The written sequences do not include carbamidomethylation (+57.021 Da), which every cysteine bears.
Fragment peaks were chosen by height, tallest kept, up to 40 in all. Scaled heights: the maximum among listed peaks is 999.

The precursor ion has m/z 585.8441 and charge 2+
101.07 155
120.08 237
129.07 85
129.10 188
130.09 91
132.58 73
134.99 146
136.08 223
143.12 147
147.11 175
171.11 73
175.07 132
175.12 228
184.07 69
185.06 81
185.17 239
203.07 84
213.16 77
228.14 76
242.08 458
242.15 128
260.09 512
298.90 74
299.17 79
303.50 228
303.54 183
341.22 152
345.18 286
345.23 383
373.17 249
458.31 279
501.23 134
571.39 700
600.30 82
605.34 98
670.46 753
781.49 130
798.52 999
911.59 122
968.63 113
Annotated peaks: 101.07 Imm-Q, 143.12 int(GL-CO), 171.11 int(GL), 175.07 a2, 175.12 y1, 185.06 b2-H2O, 185.17 int(VI-CO), 203.07 b2, 213.16 int(VI), 228.14 int(QV), 242.08 b3-H2O, 242.15 int(LQ), 260.09 b3, 299.17 int(GLQ), 341.22 int(LQV), 345.18 a4, 345.23 y3, 373.17 b4, 458.31 y4, 501.23 b5, 571.39 y5, 600.30 b6, 670.46 y6, 781.49 y7-NH3, 798.52 y7, 968.63 y9
Top hit: DSGLQVIIGLR, probability 99%
Molecular formula: C51H91N15O16 | Theoretical neutral mass: 1169.6768 Da | Share of listed intensity explained: 77% | Observed mass: 1169.674 Da | Residues whose order the peaks leave open: D1-S2, G9-L10

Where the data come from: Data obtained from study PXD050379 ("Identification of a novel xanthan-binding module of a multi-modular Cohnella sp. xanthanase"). organism=Cohnella sp. Recorded for this sample: strain: 56 VKM B-36720; genome: JAZDQE000000000; material: culture supernatant (secretome); extract: in-gel tryptic digest. Digestion: trypsin. Data were collected with HCD fragmentation on Q Exactive HF.